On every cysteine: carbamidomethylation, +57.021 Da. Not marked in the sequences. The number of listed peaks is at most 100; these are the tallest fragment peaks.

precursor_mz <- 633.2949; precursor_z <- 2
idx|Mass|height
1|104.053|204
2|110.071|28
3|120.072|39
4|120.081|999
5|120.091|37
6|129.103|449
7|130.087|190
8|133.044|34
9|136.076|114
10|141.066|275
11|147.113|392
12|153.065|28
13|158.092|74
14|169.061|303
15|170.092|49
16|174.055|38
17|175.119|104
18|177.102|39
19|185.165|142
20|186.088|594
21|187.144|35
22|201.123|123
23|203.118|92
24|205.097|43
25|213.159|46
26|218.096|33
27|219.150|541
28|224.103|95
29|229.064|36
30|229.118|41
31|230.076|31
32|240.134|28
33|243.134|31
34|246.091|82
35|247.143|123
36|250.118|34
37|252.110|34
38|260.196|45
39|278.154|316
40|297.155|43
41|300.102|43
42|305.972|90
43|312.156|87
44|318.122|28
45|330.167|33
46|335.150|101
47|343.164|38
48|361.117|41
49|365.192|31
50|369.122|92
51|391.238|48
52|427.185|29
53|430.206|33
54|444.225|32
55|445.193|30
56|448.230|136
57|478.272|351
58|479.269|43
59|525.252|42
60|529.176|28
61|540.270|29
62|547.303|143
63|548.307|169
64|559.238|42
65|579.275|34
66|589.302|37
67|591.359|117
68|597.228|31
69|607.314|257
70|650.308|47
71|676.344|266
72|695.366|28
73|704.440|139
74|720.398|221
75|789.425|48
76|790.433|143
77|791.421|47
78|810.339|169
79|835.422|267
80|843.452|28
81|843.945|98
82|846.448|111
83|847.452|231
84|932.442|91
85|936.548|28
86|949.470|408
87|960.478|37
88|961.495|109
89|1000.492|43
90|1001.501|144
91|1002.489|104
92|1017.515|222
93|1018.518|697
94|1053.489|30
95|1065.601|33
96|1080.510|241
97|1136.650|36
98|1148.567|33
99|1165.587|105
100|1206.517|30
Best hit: ANMNDLESIMK, probability 0.99
PTMs: none
Calculated mass: 1264.5792 Da
Error: -3.1 ppm
Protein: Acetyltransferase (CD630_08360, Q18A31)
Location: 5-15
Organism: Clostridioides difficile
Precursor neutral mass: 1264.575 Da
Residues the ladder does not order: A1-N2
Identified fragments: {"186.09": "b2", "129.10": "y1-18", "949.47": "y8", "147.11": "y1", "478.27": "y4", "278.15": "y2", "169.06": "b2-17", "835.42": "y7", "607.31": "y5", "1080.51": "y9", "720.40": "y6", "104.05": "imm. M", "130.09": "y1-17", "932.44": "y8-17", "312.16": "int(LES-18)", "158.09": "a2", "391.24": "y3", "300.10": "b3-17", "361.12": "int(MND)", "343.16": "int(NDL)", "589.30": "y5-18", "330.17": "int(LES)", "445.19": "int(DLES)", "529.18": "b5-17"}
Likely also present: NHILILPTSVCASDTTR/3 at m/z 633.33, with y1 175.12, b2 252.11, b3 365.19, y5 579.28, b5 591.36, y6 650.31, y7 810.34

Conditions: The sample was obtained from Clostridioides difficile 630. Sample details: strain: 630; material: spores; extract: total spore proteins, urea 8 M. Digestion of the proteins employed trypsin. The mass spectrometer used was Q Exactive HF, with HCD as the fragmentation method.